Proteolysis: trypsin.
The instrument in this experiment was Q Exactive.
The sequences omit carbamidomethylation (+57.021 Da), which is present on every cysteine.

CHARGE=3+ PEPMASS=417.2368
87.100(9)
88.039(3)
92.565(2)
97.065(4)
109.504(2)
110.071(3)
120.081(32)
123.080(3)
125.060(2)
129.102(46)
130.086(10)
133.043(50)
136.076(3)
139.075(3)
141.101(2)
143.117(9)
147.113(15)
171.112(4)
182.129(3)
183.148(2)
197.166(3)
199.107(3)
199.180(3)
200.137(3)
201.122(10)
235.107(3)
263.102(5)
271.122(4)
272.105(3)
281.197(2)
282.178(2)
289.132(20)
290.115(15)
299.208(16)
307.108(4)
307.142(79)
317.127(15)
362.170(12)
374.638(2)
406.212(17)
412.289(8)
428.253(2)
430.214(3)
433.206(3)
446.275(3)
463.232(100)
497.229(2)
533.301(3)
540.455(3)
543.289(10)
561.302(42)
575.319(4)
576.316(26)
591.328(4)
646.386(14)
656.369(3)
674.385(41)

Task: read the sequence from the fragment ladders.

The neutral mass calculated from the precursor m/z 417.2368 and charge 3+ is 1248.689 Da.

y ladder (C-terminus first), start = water + proton (19.018):
y1 147.113: +128.095 = K
y2 307.142: +160.029 = C(+57.02)
y3 406.212: +99.070 = V
y4 463.232: +57.020 = G
y5 576.316: +113.084 = L/I
Mass difference, last y ion to MH+: 673.38 = a gap, left open

From a start of one proton (1.007), the b ions read from the N-terminal end:
b2 200.137: +199.130 = a gap that fits A + K (order open)
b3 299.208: +99.071 = V
b4 446.275: +147.067 = F
b5 561.302: +115.027 = D
b6 674.385: +113.083 = L/I

So far the sequence reads [199.130]VFDLLGVCK, with masses in place of the unread parts. L stands for leucine or isoleucine, which have the same mass.

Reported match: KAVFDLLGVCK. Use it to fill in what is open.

199.130 = KA (calculated 199.132)
Whole peptide: calculated 1248.690 Da, measured 1248.689.

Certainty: 0.99
Assignments:
m/z 463.232: y4
m/z 307.142: y2
m/z 133.043: imm C(cam)
m/z 129.102: y1-18
m/z 561.302: b5
m/z 674.385: b6
m/z 120.081: imm F
m/z 576.316: y5
m/z 289.132: y2-18
m/z 406.212: y3
m/z 299.208: b3
m/z 147.113: y1
m/z 290.115: y2-17
m/z 317.127: int. GVC
m/z 646.386: a6
m/z 362.170: int. VFD
m/z 543.289: b5-18
m/z 130.086: y1-17
m/z 143.117: int. AV-28
m/z 263.102: int. FD
m/z 171.112: int. AV
m/z 446.275: b4
m/z 433.206: int. AVFD
m/z 235.107: int. FD-28
m/z 430.214: int. LGVC
m/z 88.039: imm D
m/z 182.129: b2-18
m/z 656.369: b6-18
m/z 200.137: b2
m/z 282.178: b3-17
m/z 281.197: b3-18
m/z 141.101: b3-18(2+)